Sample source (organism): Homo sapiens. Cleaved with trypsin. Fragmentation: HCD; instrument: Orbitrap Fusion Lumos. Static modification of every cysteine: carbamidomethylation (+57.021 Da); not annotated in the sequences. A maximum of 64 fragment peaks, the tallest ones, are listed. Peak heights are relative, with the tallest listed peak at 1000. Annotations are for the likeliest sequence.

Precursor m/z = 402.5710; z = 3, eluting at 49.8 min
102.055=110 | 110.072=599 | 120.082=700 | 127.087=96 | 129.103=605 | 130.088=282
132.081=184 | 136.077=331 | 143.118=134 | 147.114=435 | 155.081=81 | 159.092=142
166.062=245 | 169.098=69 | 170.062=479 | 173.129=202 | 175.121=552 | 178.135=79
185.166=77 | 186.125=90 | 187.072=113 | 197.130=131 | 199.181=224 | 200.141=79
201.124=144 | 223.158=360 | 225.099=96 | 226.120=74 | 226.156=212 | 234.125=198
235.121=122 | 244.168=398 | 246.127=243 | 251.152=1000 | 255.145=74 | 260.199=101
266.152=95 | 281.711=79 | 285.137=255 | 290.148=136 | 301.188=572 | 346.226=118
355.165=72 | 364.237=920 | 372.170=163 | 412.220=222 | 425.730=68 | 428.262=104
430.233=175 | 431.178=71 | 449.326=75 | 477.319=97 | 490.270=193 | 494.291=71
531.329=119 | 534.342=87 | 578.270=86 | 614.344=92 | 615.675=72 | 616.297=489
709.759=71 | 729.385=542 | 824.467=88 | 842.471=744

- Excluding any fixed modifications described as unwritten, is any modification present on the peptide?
  Yes, it has deamidation on Q7.

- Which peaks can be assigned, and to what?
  [(147.114, "y(1)"), (244.168, "y(2)"), (301.188, "y(3)"), (430.233, "y(4)"), (616.297, "y(6)"), (729.385, "y(7)"), (842.471, "y(8)"), (490.270, "y(9) 2+"), (364.237, "b(3)"), (477.319, "b(4)"), (129.103, "y(1)-H2O"), (130.088, "y(1)-NH3"), (226.156, "y(2)-H2O"), (412.220, "y(4)-H2O"), (824.467, "y(8)-H2O"), (346.226, "b(3)-H2O"), (199.181, "a(2)"), (449.326, "a(4)"), (127.087, "int GP-CO"), (155.081, "int GP"), (187.072, "int GQ[Deamidated]"), (223.158, "int LH-CO"), (251.152, "int LH"), (102.055, "imm E"), (110.072, "imm H")]

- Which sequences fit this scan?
    ILHLLGQ[Deamidated]EGPK, probability 98%